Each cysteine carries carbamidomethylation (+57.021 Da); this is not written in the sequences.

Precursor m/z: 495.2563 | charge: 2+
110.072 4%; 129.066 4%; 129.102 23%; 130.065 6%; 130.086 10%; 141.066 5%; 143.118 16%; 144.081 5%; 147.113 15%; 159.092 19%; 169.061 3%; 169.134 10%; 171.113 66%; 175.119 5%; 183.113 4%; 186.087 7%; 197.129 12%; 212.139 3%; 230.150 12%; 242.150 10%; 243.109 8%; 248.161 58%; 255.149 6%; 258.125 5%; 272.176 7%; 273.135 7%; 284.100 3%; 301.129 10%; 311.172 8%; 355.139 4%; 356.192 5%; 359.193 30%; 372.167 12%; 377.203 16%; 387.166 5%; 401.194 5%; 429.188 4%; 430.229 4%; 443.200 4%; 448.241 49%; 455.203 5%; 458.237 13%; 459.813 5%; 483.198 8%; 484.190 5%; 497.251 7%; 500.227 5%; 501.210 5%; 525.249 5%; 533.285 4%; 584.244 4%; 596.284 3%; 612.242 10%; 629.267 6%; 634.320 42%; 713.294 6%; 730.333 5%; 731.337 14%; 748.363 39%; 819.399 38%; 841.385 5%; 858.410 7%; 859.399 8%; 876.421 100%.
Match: LGANWAETK, 99%
Modified residues: none
Chemical formula: C44H68N12O14
Monoisotopic mass: 988.4978 Da
Error: +0.3 ppm
Matched intensity: 79%
Backbone bonds with an ion: 8 of 8
Source protein: Arylsulfatase G (ARSG, Q96EG1)
Precursor neutral mass: 988.498 Da
Ion assignments:
110.072 4% ?; 129.066 4% internal-GA; 129.102 23% y1-H2O; 130.065 6% ?; 130.086 10% y1-NH3; 141.066 5% ?; 143.118 16% a2; 144.081 5% ?; 147.113 15% y1; 159.092 19% immonium W; 169.061 3% ?; 169.134 10% ?; 171.113 66% b2; 175.119 5% ?; 183.113 4% ?; 186.087 7% internal-AN; 197.129 12% ?; 212.139 3% ?; 230.150 12% y2-H2O; 242.150 10% b3; 243.109 8% internal-GAN; 248.161 58% y2; 255.149 6% ?; 258.125 5% internal-WA; 272.176 7% ?; 273.135 7% internal-NW-CO; 284.100 3% ?; 301.129 10% internal-NW; 311.172 8% ?; 355.139 4% ?; 356.192 5% b4; 359.193 30% y3-H2O; 372.167 12% internal-ANW; 377.203 16% y3; 387.166 5% internal-WAE; 401.194 5% y7-H2O++; 429.188 4% internal-GANW; 430.229 4% y4-H2O; 443.200 4% ?; 448.241 49% y4; 455.203 5% ?; 458.237 13% ?; 459.813 5% ?; 483.198 8% ?; 484.190 5% ?; 497.251 7% ?; 500.227 5% ?; 501.210 5% internal-NWAE; 525.249 5% b5-NH3; 533.285 4% ?; 584.244 4% ?; 596.284 3% b6-NH3; 612.242 10% ?; 629.267 6% ?; 634.320 42% y5; 713.294 6% ?; 730.333 5% ?; 731.337 14% y6-NH3; 748.363 39% y6; 819.399 38% y7; 841.385 5% ?; 858.410 7% y8-H2O; 859.399 8% y8-NH3; 876.421 100% y8.

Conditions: Species of origin: Homo sapiens. Fragmented by HCD.